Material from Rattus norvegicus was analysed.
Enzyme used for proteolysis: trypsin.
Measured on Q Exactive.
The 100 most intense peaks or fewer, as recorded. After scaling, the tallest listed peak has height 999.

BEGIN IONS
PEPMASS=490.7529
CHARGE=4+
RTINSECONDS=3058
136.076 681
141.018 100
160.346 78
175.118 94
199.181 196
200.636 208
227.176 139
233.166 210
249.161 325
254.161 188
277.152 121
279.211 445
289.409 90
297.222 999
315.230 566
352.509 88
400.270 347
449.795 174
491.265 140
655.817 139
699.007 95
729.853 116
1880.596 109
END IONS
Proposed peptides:
1. ILYLFYEDMKEDPKR (0.90)
Molecular formula: C91H138N20O26S | Calculated mass: 1958.9812 Da | Explained intensity: 32% | Backbone bonds with an ion: 4 of 14 | Measured neutral mass: 1958.982 Da | Stretches of unproven order: Y3-F5, Y6-D12, P13-K14
Peak labels: 136.076: immonium Y, 175.118: y1, 199.181: a2, 200.636: y3^2, 227.176: b2, 400.270: y3, 655.817: y10^2